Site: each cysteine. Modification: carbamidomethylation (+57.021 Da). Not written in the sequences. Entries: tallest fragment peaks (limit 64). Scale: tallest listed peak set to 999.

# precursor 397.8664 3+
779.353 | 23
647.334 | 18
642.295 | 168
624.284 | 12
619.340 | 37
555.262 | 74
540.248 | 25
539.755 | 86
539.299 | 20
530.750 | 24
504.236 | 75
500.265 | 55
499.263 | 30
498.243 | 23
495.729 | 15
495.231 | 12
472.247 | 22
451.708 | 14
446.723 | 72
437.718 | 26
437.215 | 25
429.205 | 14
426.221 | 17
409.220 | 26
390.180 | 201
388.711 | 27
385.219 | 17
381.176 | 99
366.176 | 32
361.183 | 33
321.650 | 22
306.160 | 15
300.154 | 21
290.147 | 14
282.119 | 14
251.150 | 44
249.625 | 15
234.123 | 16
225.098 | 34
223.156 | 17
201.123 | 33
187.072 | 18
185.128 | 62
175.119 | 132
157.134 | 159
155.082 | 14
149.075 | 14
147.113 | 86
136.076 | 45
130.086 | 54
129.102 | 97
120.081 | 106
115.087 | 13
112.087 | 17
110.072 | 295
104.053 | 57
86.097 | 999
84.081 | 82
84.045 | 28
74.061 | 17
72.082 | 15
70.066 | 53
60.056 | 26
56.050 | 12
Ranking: {"LADLHSGHADR": 0.99}
PTMs: none; Intensity explained: 72%; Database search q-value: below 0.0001; Observed mass: 1190.577 Da; Stretches of unproven order: none
Fragment annotation: 86.10 L/I immonium, 110.07 H immonium, 390.18 y(7)^2, 642.30 y(6), 157.13 a(2), 175.12 y(1), 381.18 y(7)-18^2, 539.76 y(10)^2, 504.24 y(9)^2, 555.26 y(5), 446.72 y(8)^2, 185.13 b(2), 251.15 LH internal, 225.10 HS internal, 361.18 y(3), 366.18 DLH internal, 437.72 y(8)-18^2, 437.22 ADLH internal, 530.75 y(10)-18^2, 779.35 y(7), 498.24 y(4), 321.65 y(6)^2, 300.15 b(3), 187.07 AD internal, 223.16 LH-28 internal, 112.09 R-17 immonium, 495.73 y(9)-18^2 13C, 249.63 y(4)^2, 290.15 y(2), 282.12 HSG internal, 624.28 y(6)-18, 495.23 y(9)-18^2

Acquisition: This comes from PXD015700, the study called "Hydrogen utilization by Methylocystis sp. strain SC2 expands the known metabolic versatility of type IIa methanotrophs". This one is from Methylocystis hydrogenophila. The sample: strain: SC2; material: cells. The peptides result from digestion with trypsin. Mass spectrometer used: Q Exactive.